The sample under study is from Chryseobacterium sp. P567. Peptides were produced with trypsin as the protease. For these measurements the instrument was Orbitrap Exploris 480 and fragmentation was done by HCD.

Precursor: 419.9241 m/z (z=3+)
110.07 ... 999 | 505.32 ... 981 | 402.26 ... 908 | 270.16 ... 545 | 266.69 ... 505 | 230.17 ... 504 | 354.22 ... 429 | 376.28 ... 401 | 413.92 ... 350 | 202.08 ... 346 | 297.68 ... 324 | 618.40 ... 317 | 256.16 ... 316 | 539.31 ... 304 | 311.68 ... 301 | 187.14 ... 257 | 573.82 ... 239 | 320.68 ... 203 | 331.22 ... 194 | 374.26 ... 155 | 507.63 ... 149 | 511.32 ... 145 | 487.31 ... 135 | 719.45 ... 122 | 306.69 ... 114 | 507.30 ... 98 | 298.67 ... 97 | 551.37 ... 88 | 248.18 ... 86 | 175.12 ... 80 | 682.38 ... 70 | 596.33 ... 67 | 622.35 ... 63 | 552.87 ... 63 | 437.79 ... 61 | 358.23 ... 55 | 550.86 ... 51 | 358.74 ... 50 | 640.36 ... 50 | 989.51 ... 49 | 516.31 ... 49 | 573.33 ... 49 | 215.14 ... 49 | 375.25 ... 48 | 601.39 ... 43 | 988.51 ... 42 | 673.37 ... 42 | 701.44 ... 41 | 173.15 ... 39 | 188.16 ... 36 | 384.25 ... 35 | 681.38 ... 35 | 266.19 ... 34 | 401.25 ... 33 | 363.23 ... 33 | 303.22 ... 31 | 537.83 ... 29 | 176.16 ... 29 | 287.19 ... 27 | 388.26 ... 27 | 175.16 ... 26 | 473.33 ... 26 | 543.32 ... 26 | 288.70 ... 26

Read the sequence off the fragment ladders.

The precursor at m/z 419.9241 with charge 3+ has a neutral mass of 1256.750 Da.

y ions, from the C-terminus, starting at water plus a proton (19.018):
y1 376.28: +357.26 = K(+229.16)
y2 505.32: +129.04 = maybe E
y3 618.40: +113.08 = L/I
y4 719.45: +101.05 = T
From the final y ion to the full peptide (MH+): 538.31 = an unresolved gap

b ladder, read from the N-terminal end, beginning with a proton (1.007):
b1 331.22: +330.21 = T with the terminal +229.16
b2 402.26: +71.04 = A
b3 539.31: +137.05 = H
b4 640.36: +101.05 = T
How far from the last b ion to MH+ minus water? 599.39 = an unresolved gap

Together the steps give [TMT6plex]-TAHTL(129.04 Da)K[TMT6plex], with each open stretch written as its mass. I and L are not distinguished.

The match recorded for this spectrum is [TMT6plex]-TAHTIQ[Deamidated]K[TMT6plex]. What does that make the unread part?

Q[Deamidated] accounts for the 129.04 gap (calc. 129.043).
Total: 1256.749 Da calculated, 1256.750 Da from the precursor.

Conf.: 0.99
Explained peaks:
- 110.07: immonium H
- 187.14: int. TI-CO
- 215.14: int. TI
- 230.17: whole tag
- 270.16: b3++
- 303.22: a1
- 311.68: b4-H2O++
- 320.68: b4++
- 331.22: b1
- 374.26: a2
- 376.28: y1
- 384.25: b2-H2O
- 402.26: b2
- 413.92: precursor-H2O+++
- 487.31: y2-H2O
- 505.32: y2
- 511.32: a3
- 539.31: b3
- 618.40: y3
- 622.35: b4-H2O
- 640.36: b4
- 701.44: y4-H2O
- 719.45: y4